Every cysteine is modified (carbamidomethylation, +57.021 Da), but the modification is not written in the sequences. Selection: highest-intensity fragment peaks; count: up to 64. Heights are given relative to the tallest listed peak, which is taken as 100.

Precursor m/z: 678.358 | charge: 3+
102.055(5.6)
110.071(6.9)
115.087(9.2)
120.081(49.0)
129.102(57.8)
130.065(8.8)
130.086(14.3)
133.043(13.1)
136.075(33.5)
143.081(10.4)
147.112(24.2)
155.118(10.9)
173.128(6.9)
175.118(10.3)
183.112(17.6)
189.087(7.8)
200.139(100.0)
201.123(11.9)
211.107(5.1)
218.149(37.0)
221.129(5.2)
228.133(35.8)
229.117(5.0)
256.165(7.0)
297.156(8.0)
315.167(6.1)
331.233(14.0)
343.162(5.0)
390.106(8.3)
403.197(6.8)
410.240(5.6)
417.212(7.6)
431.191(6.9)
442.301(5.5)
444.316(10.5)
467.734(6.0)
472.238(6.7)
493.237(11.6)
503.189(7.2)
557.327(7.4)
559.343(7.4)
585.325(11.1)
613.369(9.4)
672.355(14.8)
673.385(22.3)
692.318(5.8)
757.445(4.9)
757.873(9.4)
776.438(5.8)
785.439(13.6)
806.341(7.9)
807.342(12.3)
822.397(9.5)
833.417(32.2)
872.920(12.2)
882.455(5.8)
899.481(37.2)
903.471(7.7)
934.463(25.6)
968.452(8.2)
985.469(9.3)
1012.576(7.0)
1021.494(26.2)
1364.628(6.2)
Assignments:
mz,ion
147.112,y1
218.149,y2
331.233,y3
444.316,y4
559.343,y5
673.385,y6
833.417,y7
417.212,y7++
934.463,y8
467.734,y8++
1021.494,y9
1364.628,y12
903.471,y16++
228.133,b2
315.167,b3
899.481,b8
129.102,y1-H2O
130.086,y1-NH3
201.123,y2-NH3
211.107,b2-NH3
297.156,b3-H2O
410.240,b4-H2O
882.455,b8-NH3
200.139,a2
672.355,precursor-H2O+++
189.087,int. ST
229.117,int. LD
343.162,int. NDL
390.106,int. CND
442.301,int. LSLK
472.238,int. KLDD
503.189,int. CNDL
133.043,C(cam) immonium
Call: NLSLKLDDLSTCNDLIAK
Chance of being right: 99%
Mods: only the fixed ones
Calculated monoisotopic mass: 2032.0511 Da
Matched intensity: 63%
Bond coverage: 13 of 17

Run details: Sample source (organism): Homo sapiens. Proteins were cut into peptides with trypsin. Frag. method: HCD.